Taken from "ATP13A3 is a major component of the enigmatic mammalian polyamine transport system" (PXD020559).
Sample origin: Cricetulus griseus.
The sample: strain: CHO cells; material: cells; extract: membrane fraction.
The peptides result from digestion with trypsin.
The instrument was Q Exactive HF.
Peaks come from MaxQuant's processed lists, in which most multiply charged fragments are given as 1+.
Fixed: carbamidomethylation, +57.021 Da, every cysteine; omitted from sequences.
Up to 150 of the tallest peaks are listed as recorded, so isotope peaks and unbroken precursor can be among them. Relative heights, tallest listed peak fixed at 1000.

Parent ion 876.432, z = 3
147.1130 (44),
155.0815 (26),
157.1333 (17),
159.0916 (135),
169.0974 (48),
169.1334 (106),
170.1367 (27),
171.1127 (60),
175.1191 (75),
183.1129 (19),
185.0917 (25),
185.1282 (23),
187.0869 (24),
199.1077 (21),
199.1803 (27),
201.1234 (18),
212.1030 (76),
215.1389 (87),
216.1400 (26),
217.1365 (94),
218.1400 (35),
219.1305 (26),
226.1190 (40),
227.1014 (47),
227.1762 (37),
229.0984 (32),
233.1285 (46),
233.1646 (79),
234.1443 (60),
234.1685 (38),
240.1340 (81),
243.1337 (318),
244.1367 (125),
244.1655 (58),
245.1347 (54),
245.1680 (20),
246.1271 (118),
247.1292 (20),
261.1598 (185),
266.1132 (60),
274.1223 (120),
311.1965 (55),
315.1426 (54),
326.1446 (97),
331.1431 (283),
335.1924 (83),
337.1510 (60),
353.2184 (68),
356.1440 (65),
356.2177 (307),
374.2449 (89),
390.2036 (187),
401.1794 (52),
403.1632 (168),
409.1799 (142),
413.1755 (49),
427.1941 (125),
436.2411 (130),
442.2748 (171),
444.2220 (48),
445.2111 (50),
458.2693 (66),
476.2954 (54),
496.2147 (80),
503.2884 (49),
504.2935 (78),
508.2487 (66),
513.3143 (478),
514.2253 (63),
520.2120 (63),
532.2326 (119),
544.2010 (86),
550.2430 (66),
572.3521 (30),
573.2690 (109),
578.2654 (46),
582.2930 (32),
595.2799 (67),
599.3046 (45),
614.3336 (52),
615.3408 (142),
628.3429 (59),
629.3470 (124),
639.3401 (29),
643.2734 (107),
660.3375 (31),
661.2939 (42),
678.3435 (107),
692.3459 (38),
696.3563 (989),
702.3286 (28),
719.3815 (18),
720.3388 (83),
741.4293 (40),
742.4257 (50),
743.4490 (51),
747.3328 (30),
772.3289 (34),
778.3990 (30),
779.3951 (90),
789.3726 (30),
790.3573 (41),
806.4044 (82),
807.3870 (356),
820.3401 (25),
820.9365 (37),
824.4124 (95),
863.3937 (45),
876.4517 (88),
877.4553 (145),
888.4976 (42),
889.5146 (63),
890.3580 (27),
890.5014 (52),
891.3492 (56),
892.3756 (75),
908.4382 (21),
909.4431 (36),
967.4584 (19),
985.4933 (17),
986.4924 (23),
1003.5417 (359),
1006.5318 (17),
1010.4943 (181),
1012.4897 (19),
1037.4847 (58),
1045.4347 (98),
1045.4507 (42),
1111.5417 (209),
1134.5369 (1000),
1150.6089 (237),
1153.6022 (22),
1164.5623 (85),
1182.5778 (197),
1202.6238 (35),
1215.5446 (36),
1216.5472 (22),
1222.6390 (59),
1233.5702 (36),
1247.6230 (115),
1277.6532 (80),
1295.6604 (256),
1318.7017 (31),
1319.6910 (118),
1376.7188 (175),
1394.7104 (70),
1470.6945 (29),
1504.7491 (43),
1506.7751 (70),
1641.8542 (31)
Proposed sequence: AVCLEFSPNNTVLATWQPYTTSK 0.99
Molecular formula: C118H179N29O37S | Theoretical neutral mass: 2626.2737 Da | Intensity explained: 34% | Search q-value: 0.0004
Peak assignments: 696.3563 y6; 807.3870 y7-NH3; 331.1431 b3; 1295.6604 y11; 1111.5417 y9; 1182.5778 y10; 390.2036 int LEF; 1010.4943 y8; 1376.7188 y12-H2O; 403.1632 int CLE; 159.0916 y3-H2O^2; 436.2411 y4; 427.1941 int PNNT; 573.2690 b5; 678.3435 y6-H2O; 326.1446 int PNN; 824.4124 y7; 1164.5623 y10-H2O; 720.3388 b6; 335.1924 y3; 806.4044 y7-H2O; 1277.6532 y11-H2O; 234.1443 y2; 171.1127 b2; 413.1755 int SPNN; 444.2220 b4; 599.3046 y5; 147.1130 y1; 692.3459 a6; 1215.5446 b11-H2O; 702.3286 b6-H2O; 1216.5472 b11-H2O 13C